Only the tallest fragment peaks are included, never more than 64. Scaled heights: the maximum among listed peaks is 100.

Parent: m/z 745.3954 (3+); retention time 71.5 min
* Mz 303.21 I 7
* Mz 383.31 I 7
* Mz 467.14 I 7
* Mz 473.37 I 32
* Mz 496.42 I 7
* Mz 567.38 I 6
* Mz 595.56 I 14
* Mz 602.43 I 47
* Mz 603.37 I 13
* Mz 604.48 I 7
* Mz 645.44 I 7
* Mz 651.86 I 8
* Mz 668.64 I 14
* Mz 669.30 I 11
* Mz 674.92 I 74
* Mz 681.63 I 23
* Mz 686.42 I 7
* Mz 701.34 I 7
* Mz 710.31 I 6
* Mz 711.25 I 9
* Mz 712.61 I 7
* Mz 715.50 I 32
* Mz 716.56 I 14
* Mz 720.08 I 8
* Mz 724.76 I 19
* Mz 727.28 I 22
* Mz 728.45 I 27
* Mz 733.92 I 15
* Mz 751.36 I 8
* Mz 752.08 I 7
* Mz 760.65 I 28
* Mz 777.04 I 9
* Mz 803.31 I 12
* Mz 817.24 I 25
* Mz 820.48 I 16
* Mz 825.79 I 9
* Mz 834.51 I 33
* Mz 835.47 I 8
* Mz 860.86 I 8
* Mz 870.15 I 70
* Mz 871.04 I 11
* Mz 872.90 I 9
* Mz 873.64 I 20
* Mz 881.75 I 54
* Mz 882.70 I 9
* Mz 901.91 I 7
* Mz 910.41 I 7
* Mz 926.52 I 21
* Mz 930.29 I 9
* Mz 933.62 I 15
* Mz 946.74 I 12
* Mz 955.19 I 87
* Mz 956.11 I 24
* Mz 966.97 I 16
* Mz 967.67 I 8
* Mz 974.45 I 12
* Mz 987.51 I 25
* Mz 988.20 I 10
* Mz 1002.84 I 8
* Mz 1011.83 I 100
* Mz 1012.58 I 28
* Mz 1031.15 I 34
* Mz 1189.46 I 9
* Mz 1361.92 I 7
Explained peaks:
473.37 → y4
602.43 → y5 +E
715.50 → y6 +I
873.64 → y8 +SA
720.08 → y13++
777.04 → y14++ +N
834.51 → y15++ +D
870.15 → y16++ +A
926.52 → y17++ +L
955.19 → y18++ +G
1011.83 → y19++ +I
674.92 → y19+++
712.61 → y20+++ +L
383.31 → b4
496.42 → b5 +L
567.38 → b6 +A
1361.92 → b13
681.63 → b13++
724.76 → b14++ +S
760.65 → b15++ +A
817.24 → b16++ +I
881.75 → b17++ +E
910.41 → b18++ +G
974.45 → b19++ +Q
1002.84 → y9 or y19-H2O++
603.37 → y5 isotope
716.56 → y6 isotope
Call: VLIGLADNADHLESAIEGQLR, 0.99
PTMs: none
Calculated mass: 2233.1703 Da
Mass error: -2.6 ppm
Matched intensity: 63%
Cleavages seen: 15 of 20
Neutral mass: 2233.164 Da
Order taken from the database: A9-E13, L20-R21

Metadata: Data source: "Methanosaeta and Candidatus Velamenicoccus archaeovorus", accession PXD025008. Experimental condition: run type: fraction series; organism: Methanosaeta and Candidatus Velamenicoccus archaeovorus (enrichment culture); material: cells; medium: methanogenic medium with limonene as carbon source; fraction: gel slice 01. Protein cleavage by trypsin. MS instrument: LTQ Orbitrap Velos | fragmentation: CID. MS2 resolution: low (0.5 m/z tolerance).